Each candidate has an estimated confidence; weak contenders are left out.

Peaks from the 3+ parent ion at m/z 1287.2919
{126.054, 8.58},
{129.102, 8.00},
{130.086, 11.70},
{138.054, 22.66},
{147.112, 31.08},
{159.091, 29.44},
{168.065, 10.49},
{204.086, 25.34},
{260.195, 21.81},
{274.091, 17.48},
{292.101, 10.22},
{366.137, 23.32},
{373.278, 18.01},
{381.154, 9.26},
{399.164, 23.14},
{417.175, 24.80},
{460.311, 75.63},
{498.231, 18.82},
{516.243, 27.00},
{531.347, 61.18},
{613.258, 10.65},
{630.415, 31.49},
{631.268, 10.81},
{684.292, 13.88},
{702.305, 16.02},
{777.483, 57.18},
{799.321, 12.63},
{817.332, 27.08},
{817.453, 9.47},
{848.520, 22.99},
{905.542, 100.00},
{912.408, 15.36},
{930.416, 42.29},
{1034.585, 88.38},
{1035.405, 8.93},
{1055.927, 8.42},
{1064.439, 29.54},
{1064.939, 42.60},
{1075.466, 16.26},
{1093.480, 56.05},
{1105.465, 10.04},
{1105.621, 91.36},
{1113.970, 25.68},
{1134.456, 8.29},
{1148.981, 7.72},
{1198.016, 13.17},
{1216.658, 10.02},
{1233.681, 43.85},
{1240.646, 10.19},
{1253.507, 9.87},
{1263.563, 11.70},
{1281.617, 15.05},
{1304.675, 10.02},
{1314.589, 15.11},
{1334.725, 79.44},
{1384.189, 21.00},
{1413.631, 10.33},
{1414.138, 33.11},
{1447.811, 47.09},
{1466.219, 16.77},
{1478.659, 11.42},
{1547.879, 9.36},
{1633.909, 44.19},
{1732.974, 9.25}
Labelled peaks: 129.102 [y1-H2O], 130.086 [y1-NH3], 147.112 [y1], 159.091 [Imm-W], 260.195 [y2], 373.278 [y3], 399.164 [b3-H2O], 417.175 [b3], 460.311 [y4], 498.231 [b4-H2O], 516.243 [b4], 531.347 [y5], 613.258 [b5-H2O], 630.415 [y6], 631.268 [b5], 684.292 [b6-H2O], 702.305 [b6], 777.483 [y7], 799.321 [b7-H2O], 817.332 [b7], 817.453 [y16++], 848.520 [y8], 905.542 [y9], 912.408 [b8-H2O], 930.416 [b8], 1034.585 [y10], 1075.466 [b9-H2O], 1093.480 [b9], 1105.621 [y11], 1216.658 [y12-NH3], 1233.681 [y12], 1253.507 [b10], 1281.617 [parent-NH3+++], 1334.725 [y13], 1384.189 [y26++], 1447.811 [y14], 1633.909 [y16], 1732.974 [y17]
Putative peptide: ETWVDADLYC[Carbamidomethyl]QNM[Oxidation]NSGNLVSVLTQAEGAFVASLIK [99%]
Monoisotopic mass: 3858.8444 Da; Precursor mass error: +2.4 ppm; Intensity explained: 75%; Backbone bonds with an ion: 24 of 34

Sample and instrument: The sample derives from Homo sapiens. The study characterizes chondroitin sulfate linkage and heavy-chain cross-linkage region glycopeptides of the inter-alpha-trypsin inhibitor complex (bikunin) from human plasma, urine and cerebrospinal fluid. Tryptic glycopeptides were enriched by strong anion exchange with stepwise NaCl elution, partially depolymerized with chondroitinase ABC, and analyzed by LC-MS/MS under varying HCD conditions, including sodium adduct analysis and beta elimination. Sample conditions: material: urine. Proteolysis was carried out with trypsin. The technique used to fragment the peptides was HCD.